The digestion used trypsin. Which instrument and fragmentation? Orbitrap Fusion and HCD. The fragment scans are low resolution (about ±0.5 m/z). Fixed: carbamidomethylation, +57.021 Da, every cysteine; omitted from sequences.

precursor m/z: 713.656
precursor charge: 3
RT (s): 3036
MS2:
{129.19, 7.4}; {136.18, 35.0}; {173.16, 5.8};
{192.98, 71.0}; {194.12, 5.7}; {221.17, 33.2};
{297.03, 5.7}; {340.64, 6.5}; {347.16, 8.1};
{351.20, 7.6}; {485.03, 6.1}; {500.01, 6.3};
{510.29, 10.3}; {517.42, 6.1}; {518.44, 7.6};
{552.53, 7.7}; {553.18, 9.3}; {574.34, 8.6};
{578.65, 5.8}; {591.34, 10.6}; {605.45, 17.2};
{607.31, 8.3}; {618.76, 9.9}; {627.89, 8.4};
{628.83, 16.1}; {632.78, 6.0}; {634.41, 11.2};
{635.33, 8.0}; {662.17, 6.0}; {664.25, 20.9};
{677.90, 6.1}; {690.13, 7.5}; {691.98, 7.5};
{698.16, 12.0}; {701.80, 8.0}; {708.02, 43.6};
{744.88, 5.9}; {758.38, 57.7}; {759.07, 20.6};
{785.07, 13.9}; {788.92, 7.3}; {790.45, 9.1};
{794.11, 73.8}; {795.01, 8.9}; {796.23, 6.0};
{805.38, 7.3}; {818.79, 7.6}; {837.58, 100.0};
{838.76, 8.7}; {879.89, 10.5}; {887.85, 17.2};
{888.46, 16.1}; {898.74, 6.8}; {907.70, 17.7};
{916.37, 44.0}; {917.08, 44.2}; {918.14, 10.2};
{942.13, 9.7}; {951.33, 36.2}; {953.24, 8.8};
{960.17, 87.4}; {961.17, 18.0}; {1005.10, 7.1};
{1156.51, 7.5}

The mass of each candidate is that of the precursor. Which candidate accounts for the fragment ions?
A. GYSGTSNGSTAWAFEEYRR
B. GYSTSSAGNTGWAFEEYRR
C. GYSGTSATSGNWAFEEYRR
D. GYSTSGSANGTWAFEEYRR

The answer is C. Matched fragment ions of the b and y series: 10 for A, 6 for B, 13 for C and 8 for D.

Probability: 0.99
Labelled peaks: 136.18: immonium Y | 192.98: a2 | 221.17: b2 | 347.16: b4-H2O | 553.18: b6 | 605.45: y4-H2O or y16-H2O 3+ | 664.25: y10 2+ | 758.38: y12 2+ | 759.07: b15 2+ | 785.07: y13-H2O 2+ | 794.11: y13 2+ | 837.58: y14 2+ | 887.85: y15 2+ | 916.37: y16 2+ | 960.17: y17 2+ | 1156.51: y8